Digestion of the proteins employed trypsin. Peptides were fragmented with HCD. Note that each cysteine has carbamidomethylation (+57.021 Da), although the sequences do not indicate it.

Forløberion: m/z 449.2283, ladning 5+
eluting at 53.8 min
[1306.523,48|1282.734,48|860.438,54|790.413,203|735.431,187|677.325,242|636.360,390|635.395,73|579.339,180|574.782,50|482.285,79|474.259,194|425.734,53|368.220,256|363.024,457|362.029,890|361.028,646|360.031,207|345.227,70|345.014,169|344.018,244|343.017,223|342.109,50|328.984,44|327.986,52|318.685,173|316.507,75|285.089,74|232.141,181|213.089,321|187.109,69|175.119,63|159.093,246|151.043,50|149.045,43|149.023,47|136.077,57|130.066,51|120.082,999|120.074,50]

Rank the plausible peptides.
YDRLEIWDGFPDVGPHIGR - high

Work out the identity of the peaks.
120.082 immonium F | 136.077 immonium Y | 159.093 immonium W | 175.119 y1 | 213.089 internal PD | 232.141 y2 | 316.507 y9^3 | 318.685 y6^2 | 345.227 y3 | 368.220 y7^2 | 425.734 y8^2 | 474.259 y9^2 | 482.285 y4 | 574.782 b9^2 | 579.339 y5 | 636.360 y6 | 677.325 b5 | 735.431 y7 | 790.413 b6

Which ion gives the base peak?
m/z 120.082 is identified as immonium F, representing the immonium ion of phenylalanine.